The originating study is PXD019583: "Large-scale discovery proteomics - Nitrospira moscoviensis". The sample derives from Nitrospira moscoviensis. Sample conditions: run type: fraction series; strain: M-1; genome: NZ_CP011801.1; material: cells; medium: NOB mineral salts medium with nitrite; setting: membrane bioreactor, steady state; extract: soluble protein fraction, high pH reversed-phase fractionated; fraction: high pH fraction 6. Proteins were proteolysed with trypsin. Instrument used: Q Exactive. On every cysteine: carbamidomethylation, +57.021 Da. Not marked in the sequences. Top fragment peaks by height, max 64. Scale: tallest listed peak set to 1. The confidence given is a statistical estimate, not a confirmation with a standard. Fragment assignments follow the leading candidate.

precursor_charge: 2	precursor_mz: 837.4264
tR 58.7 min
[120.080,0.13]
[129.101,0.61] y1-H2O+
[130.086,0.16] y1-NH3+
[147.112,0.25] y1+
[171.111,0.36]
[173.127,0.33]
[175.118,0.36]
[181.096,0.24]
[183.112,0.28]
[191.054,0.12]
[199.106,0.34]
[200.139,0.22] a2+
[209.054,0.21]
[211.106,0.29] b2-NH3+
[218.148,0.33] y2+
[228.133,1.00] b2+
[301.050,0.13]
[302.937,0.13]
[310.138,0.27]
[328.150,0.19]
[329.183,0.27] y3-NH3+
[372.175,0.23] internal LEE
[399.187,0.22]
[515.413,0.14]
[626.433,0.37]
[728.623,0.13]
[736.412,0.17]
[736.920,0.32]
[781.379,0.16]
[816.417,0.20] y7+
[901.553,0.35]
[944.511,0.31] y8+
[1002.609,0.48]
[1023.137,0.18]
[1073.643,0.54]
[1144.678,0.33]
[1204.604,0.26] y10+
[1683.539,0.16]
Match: LNLEEMKNNLEQAK - 90%
Modified residues: none; Chemical formula: C70H120N20O25S; Calculated monoisotopic mass: 1672.8454 Da; Precursor mass error: -4.3 ppm; Explained intensity: 38%; Bond coverage: 6 of 13; Species: Nitrospira moscoviensis; Observed mass: 1672.838 Da; Residues the ladder does not order: L1-N2, L3-E4, E5-M6, N8-Q12
Further peaks fit a co-eluting peptide: SLPTEAATFQPILKR [z=2] - y1+ 175.118, y5+ 626.433, y7+ 901.553, y8+ 1002.609, y9+ 1073.643, y10+ 1144.678